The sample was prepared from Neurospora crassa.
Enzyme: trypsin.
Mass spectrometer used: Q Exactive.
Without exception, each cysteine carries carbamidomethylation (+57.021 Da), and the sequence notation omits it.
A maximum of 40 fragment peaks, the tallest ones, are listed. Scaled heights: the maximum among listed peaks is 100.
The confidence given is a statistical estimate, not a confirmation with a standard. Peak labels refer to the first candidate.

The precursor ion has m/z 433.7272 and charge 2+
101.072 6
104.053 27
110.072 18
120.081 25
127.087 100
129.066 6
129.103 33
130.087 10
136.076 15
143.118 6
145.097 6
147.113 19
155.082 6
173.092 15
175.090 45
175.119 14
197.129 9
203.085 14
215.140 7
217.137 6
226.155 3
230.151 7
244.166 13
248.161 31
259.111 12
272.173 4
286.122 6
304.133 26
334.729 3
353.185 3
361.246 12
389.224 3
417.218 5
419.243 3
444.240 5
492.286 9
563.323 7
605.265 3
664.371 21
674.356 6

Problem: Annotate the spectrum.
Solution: y1 +K at 147.11 | y2 +T at 248.16 | y3 +I at 361.25 | y4 +M at 492.29 | y5 +A at 563.32 | y6 +T at 664.37 | b2 +AM at 203.09 | b3 +T at 304.13 | y1-H2O at 129.10 | y1-NH3 at 130.09 | y2-H2O at 230.15 | b3-H2O at 286.12 | a2 at 175.09 | internal-TA-CO at 145.10 | internal-TA-H2O at 155.08 | internal-TA at 173.09 | internal-IT-H2O at 197.13 | internal-IT at 215.14 | internal-TAMI at 417.22 | immonium M at 104.05

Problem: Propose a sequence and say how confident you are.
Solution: AMTAMITK - 0.99